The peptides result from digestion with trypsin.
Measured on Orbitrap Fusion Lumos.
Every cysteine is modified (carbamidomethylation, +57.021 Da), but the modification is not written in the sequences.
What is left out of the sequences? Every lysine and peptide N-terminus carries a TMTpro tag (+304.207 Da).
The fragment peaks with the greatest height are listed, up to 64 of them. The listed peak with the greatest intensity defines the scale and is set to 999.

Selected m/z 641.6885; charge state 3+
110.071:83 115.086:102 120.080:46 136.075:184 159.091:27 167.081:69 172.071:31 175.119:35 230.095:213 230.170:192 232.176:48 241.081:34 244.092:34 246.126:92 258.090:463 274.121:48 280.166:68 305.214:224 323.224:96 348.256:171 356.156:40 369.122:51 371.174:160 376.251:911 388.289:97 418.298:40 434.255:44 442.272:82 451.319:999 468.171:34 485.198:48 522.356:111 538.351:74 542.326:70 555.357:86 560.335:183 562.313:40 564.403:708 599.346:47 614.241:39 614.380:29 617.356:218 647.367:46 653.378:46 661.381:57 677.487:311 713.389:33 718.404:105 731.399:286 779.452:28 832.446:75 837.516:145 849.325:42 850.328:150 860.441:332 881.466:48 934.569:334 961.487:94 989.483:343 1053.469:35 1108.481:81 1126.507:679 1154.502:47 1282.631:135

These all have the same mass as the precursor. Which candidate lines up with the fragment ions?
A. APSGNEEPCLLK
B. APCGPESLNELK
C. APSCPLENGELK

Choice A (APSGNEEPCLLK). A count of matched b and y ions gives 11 for A, 4 for B and 4 for C.

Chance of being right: 99%
Ions assigned:
int(GN) 172.071
int(PC-CO) 230.095
int(NE) 244.092
int(CL-CO) 246.126
int(PC) 258.090
int(CL) 274.121
tag ion 305.214
a1 348.256
int(PSGN) 356.156
int(PCL) 371.174
b1 376.251
y1 451.319
int(PSGNE) 485.198
b3-H2O 542.326
b3 560.335
y2 564.403
b4-H2O 599.346
int(PSGNEE) 614.241
b4 617.356
y3 677.487
b5-H2O 713.389
b5 731.399
a6 832.446
y4 837.516
b6 860.441
y5 934.569
a7 961.487
b7 989.483